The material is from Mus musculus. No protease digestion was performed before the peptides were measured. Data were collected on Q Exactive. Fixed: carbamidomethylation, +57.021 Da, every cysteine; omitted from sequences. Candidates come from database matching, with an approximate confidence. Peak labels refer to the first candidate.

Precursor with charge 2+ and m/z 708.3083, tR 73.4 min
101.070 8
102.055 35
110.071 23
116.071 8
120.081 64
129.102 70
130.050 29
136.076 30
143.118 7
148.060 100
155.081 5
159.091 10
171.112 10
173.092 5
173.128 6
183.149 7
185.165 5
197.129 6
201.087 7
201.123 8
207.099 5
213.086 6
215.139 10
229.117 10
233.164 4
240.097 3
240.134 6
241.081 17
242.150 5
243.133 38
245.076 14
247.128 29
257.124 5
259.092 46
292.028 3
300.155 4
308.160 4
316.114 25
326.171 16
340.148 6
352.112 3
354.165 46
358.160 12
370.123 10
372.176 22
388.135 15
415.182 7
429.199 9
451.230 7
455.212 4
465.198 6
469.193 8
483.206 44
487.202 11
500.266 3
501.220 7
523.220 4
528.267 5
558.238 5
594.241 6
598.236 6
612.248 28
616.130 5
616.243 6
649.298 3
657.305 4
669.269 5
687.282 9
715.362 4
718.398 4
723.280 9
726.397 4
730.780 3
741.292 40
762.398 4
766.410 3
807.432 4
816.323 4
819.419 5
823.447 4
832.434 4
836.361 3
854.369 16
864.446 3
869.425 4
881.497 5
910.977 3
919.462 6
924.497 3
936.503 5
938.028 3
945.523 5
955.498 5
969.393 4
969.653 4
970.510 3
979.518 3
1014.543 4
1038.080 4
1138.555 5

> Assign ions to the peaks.
101.070 Q immonium, 102.055 E immonium, 130.050 y1-H2O, 148.060 y1, 213.086 a2, 229.117 y2-H2O, 241.081 b2, 247.128 y2, 300.155 y3-H2O, 316.114 DEA internal, 326.171 a3, 340.148 ELD-H2O internal, 354.165 b3, 358.160 ELD internal, 370.123 EEE-H2O internal, 372.176 ELE internal, 388.135 EEE internal, 415.182 DEAV internal, 429.199 y4-H2O, 455.212 a4, 465.198 b4-H2O, 483.206 b4, 487.202 EELD internal, 501.220 ELEE internal, 594.241 b5-H2O, 612.248 b5, 657.305 y6-H2O, 723.280 b6-H2O, 741.292 b6, 836.361 b7-H2O, 854.369 b7, 969.393 b8

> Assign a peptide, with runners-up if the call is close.
(pyro)-QELEEELDEAVE (confidence 99%)

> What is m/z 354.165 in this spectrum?
m/z 354.165 = b3; the first 3 residues (QEL), charge 1+.

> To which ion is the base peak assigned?
m/z 148.060 is due to y1, that is, the last residue (E), charge 1+.

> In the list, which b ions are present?
b2, b3, b4, b5, b6, b7 and b8.